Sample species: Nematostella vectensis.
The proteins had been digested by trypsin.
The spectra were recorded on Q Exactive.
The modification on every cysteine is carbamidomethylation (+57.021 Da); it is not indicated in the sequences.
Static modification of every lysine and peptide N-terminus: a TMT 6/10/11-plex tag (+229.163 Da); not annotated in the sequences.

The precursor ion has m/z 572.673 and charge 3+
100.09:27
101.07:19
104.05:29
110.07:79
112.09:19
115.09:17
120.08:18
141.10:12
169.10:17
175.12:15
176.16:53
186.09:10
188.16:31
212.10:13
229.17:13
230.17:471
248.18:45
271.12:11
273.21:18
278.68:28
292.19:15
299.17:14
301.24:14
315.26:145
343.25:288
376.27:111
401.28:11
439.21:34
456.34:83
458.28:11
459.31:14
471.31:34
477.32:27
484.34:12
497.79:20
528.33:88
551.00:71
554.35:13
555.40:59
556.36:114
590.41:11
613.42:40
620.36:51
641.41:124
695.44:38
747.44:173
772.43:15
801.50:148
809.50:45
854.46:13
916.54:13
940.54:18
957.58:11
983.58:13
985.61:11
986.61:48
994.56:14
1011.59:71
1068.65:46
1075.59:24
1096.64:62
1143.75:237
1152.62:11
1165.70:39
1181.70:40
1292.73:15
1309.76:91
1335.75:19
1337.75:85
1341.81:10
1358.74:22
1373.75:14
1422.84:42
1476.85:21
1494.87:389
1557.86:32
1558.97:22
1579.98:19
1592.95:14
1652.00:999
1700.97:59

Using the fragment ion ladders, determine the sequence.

The uncharged mass of the precursor at m/z 572.673 (3+) is 1714.997 Da.

Stepping through the y ions from the C-terminus, beginning from water plus a proton (19.018):
y1 376.27: +357.25 = K(+229.16)
y3 620.36: +244.09 = tentatively M(+15.99) + P, order unknown
y ion 1075.59: +455.23 = a gap of unknown composition
y ion 1373.75: +298.16 = a gap of unknown composition
Delta mass, final y ion to intact peptide (MH+): 342.25 = L/I with the terminal +229.16

b ladder as read from the N-terminus, with a proton (1.007) as the base:
b1 343.25: +342.24 = L/I with the terminal +229.16
b2 471.31: +128.06 = Q
b3 528.33: +57.02 = G
b4 641.41: +113.08 = L/I
b6 809.50: +168.09 = tentatively A + P, order unknown
b7 940.54: +131.04 = M
b8 1096.64: +156.10 = R
Step from the final b ion to the whole peptide (MH+ - H2O): 601.35 = a gap of unknown composition

That gives LQGL<168.09>MR<244.09>K; these steps do not settle the rest. Leu and Ile weigh the same, so both are written L.

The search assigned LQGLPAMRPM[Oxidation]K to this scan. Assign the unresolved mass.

168.09 Da is PA, whose residues add up to 168.090.
244.09 Da is PM[Oxidation], whose residues add up to 244.088.
Calculated mass 1714.999 Da; observed 1714.997 Da.

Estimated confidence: 99%
Fragment matches:
* 376.27 = y1
* 620.36 = y3
* 1075.59 = y7
* 1373.75 = y10
* 343.25 = b1
* 471.31 = b2
* 528.33 = b3
* 641.41 = b4
* 809.50 = b6
* 940.54 = b7
* 1096.64 = b8
* 459.31 = y2-CH4SO
* 556.36 = y3-CH4SO
* 1011.59 = y7-CH4SO
* 1181.70 = y9-CH4SO
* 1309.76 = y10-CH4SO
* 315.26 = a1
* 613.42 = a4
* 1068.65 = a8
* 101.07 = imm Q
* 104.05 = imm M
* 112.09 = imm R-NH3
* 230.17 = tag ion